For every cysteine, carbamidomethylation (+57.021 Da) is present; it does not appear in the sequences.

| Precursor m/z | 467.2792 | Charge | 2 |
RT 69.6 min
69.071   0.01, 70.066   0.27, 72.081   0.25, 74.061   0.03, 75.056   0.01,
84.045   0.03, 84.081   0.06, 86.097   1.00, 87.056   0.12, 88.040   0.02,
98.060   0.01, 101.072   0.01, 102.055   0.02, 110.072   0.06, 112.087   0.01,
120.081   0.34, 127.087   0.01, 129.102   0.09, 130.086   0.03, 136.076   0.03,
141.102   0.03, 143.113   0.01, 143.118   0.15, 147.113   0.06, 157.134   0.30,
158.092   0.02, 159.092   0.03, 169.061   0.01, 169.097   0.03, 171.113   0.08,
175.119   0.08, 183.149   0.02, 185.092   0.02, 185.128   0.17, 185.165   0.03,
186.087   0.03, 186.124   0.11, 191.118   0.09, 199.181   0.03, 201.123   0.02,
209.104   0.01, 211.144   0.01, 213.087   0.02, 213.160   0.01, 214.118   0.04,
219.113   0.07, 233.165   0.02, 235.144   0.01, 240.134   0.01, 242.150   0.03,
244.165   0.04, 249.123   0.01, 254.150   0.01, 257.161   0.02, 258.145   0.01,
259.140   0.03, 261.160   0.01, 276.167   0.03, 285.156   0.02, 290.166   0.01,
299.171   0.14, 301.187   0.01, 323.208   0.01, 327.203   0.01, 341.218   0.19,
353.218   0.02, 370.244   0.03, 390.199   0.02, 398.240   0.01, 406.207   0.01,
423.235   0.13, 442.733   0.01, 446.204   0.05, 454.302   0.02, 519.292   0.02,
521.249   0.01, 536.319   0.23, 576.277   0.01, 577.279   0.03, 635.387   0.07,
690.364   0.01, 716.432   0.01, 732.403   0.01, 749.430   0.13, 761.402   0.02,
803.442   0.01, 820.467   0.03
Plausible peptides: {"LANVLFTR": "99%"}
Elemental formula: C43H72N12O11; Calculated mass: 932.5444 Da; Precursor mass error: -0.5 ppm; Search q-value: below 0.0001; Order taken from the database: none
Explained peaks:
175.119  y1
276.167  y2
423.235  y3
536.319  y4
635.387  y5
749.430  y6
820.467  y7
185.128  b2
299.171  b3
398.240  b4
158.092  y1-NH3
259.140  y2-NH3
406.207  y3-NH3
519.292  y4-NH3
732.403  y6-NH3
803.442  y7-NH3
157.134  a2
370.244  a4
185.165  internal VL-CO
186.087  internal AN
186.124  internal NV-CO
213.160  internal VL
214.118  internal NV
233.165  internal LF-CO
249.123  internal FT
261.160  internal LF
285.156  internal ANV
327.203  internal NVL
72.081  Imm-V
74.061  Imm-T
86.097  Imm-L/I
87.056  Imm-N
112.087  Imm-R-NH3
120.081  Imm-F

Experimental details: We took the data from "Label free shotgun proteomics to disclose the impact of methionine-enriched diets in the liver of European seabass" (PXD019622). Source species: Dicentrarchus labrax. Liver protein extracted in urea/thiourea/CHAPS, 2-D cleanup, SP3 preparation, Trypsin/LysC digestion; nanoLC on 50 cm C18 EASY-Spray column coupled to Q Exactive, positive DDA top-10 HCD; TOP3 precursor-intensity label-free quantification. Sample details: material: liver; time: 85 days of feeding. The protease here was trypsin. The instrument was Q Exactive.